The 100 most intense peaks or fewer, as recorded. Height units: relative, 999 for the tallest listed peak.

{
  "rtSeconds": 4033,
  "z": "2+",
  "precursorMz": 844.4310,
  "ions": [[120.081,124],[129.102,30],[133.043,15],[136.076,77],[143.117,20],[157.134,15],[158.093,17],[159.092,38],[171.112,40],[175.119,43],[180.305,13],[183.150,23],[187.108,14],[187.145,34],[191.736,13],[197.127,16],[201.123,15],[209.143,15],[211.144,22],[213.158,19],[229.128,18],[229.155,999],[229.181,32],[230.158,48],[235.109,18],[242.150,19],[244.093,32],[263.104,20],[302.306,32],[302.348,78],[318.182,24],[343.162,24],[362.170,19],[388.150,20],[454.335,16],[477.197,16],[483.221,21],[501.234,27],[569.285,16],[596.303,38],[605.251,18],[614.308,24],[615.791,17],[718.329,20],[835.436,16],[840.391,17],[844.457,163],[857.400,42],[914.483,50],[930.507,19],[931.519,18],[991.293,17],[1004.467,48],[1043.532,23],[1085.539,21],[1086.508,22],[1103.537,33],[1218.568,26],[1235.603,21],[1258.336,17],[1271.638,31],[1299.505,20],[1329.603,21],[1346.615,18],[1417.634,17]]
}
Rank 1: TGNDLLQDFVDQIPL (99%)
PTMs: none
Chemical formula: C75H118N18O26
Error: +0.6 ppm
Share of listed intensity explained: 60%
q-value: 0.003
Ions assigned: y2 229.155; b4 388.150; b5 501.234; b6 614.308; b8 857.400; b9 1004.467; b10 1103.537; b11 1218.568; b12 1346.615; y2-H2O 211.144; b5-H2O 483.221; b6-H2O 596.303; b10-H2O 1085.539; b10-NH3 1086.508; b12-NH3 1329.603; precursor-H2O(2+) 835.436; DF-CO internal 235.109; LQ internal 242.150; QD internal 244.093; DF internal 263.104; NDL internal 343.162; DFV internal 362.170; DFVD internal 477.197; imm(F) 120.081; y2 iso1 230.158

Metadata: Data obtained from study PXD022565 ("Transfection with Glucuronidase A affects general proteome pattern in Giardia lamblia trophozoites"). The sample analysed here came from Giardia duodenalis assemblage B. Conditions of this sample: strain: WBC6; material: trophozoites; genotype: wild type (untransfected); medium: modified TYI-S-33. Digestion enzyme: trypsin. Acquisition: HCD on Q Exactive HF.